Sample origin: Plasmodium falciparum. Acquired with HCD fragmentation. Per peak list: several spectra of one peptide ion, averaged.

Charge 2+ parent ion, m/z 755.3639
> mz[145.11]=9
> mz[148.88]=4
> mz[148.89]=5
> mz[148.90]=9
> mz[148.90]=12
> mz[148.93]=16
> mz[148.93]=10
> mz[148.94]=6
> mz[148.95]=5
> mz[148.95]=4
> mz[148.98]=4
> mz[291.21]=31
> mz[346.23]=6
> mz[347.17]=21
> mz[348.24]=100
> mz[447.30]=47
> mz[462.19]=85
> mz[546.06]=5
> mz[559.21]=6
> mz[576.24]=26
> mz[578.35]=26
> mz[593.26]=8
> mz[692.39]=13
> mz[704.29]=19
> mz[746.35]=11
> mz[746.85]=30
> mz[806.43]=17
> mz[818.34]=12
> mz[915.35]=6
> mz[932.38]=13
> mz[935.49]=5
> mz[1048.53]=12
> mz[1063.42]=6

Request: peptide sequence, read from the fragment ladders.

The 2+ precursor at m/z 755.3639 corresponds to a neutral mass of 1508.713 Da.

y series read C-terminus first; origin at water plus a proton (19.018):
y1 291.21: +272.19 = K(+144.10)
y2 348.24: +57.03 = G
y3 447.30: +99.06 = V
y4 578.35: +131.05 = M
y5 692.39: +114.04 = N
y6 806.43: +114.04 = N
y8 1048.53: +242.10 = a gap consistent with N + Q
Subtract the last y ion from the whole peptide (MH+): 461.19 = a gap of unknown composition

Reading the b ions from the N-terminus, with a proton (1.007) as the start:
b2 347.17: +346.16 = a gap consistent with A + M, or C + V, or D + S, after taking off the terminal +144.10
b3 462.19: +115.02 = D
b4 576.24: +114.05 = N
b5 704.29: +128.05 = Q
b6 818.34: +114.05 = N
b7 932.38: +114.04 = N
b8 1063.42: +131.04 = M
Gap between the last b ion and the whole peptide (MH+, less water): 428.29 = a gap consistent with K(+144.10) + R

That gives [gap 346.16]DNQNNMVGK[iTRAQ4plex]; these steps do not settle the rest.

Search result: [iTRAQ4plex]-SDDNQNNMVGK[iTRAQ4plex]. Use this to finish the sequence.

346.16 Da is [iTRAQ4plex]-SD, whose residues add up to 346.161.
Whole peptide: calculated 1508.713 Da, measured 1508.713.

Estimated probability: 0.99
Peak identities: 145.11: whole tag, 291.21: y1, 347.17: b2, 348.24: y2, 447.30: y3, 462.19: b3, 559.21: b4-17, 576.24: b4, 578.35: y4, 692.39: y5, 704.29: b5, 746.35: prec-18^2, 746.85: prec-17^2, 806.43: y6, 818.34: b6, 915.35: b7-17, 932.38: b7, 1048.53: y8, 1063.42: b8